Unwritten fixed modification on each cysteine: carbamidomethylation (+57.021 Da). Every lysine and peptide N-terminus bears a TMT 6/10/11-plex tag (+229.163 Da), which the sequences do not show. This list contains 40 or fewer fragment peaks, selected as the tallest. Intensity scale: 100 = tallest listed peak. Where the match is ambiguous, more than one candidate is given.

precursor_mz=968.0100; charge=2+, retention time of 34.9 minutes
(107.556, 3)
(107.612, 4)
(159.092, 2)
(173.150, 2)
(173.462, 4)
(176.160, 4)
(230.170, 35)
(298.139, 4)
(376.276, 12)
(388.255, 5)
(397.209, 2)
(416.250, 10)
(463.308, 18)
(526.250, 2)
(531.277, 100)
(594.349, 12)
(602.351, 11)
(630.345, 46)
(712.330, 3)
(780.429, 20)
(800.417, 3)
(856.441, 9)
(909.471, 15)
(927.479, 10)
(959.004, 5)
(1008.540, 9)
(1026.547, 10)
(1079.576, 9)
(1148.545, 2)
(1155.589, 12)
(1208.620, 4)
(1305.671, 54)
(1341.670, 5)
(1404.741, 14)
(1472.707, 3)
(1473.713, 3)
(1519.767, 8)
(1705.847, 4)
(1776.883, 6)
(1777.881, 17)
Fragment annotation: 376.28: y(1), 463.31: y(2), 594.35: y(3), 780.43: y(4), 909.47: y(5), 1008.54: y(6), 1079.58: y(7), 1208.62: y(8), 1305.67: y(9), 1404.74: y(10), 1519.77: y(11), 416.25: b(1), 531.28: b(2), 630.35: b(3), 856.44: b(5), 927.48: b(6), 1026.55: b(7), 1155.59: b(8), 1341.67: b(9), 1472.71: b(10), 388.26: a(1), 602.35: a(3), 959.00: prec-H2O^2+, 298.14: int. PEA, 397.21: int. VPEA, 526.25: int. PEAVE, 712.33: int. PEAVEW, 159.09: imm(W), 230.17: tag ion, 1473.71: b(10) isotope
Matches:
- WDVPEAVEWMSK, probability 99%
Monoisotopic mass: 1934.0014 Da | Precursor mass error: +2.1 ppm | Explained intensity: 90% | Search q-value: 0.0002 | Species: Homo sapiens

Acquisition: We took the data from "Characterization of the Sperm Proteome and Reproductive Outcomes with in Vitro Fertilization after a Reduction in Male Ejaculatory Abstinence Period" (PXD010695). Organism of origin: Homo sapiens. Recorded for this sample: material: sperm from semen; clinical group: normal. The protein sample was treated with trypsin for digestion. These are HCD spectra acquired on Orbitrap Fusion.